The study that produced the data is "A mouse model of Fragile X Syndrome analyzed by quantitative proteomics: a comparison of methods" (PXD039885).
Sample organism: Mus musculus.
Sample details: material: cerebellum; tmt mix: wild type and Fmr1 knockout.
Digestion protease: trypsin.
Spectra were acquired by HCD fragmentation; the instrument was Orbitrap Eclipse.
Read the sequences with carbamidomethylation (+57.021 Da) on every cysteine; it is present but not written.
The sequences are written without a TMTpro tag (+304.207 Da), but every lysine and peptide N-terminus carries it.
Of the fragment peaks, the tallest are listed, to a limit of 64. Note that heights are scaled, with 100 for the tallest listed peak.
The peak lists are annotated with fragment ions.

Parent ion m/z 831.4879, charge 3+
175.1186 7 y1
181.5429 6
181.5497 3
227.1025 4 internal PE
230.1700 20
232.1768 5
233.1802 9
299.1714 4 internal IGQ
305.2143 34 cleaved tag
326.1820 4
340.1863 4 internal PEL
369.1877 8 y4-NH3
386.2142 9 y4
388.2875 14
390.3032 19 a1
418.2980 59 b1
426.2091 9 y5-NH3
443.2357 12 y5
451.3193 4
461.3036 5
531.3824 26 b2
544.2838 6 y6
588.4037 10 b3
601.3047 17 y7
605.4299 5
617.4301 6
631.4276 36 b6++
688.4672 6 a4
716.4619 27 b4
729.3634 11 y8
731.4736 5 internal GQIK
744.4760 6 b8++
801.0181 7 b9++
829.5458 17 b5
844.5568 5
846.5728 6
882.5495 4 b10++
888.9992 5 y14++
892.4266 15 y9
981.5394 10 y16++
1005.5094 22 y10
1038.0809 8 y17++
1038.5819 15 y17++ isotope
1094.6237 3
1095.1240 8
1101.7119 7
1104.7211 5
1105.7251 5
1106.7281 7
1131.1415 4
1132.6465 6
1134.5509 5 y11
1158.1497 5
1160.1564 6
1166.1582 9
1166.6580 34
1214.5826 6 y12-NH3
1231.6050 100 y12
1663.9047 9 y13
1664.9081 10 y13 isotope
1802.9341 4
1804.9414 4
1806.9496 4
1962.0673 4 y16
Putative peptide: LIGQIKPELYQGTGPGGR - 99%
Modified residues: only the fixed ones; Molecular formula: C100[13C]14H188N26[15N]4O31; Bonds covered: 15 of 17; Protein match: Synaptotagmin-3 (Syt3, O35681); Observed mass: 2491.442 Da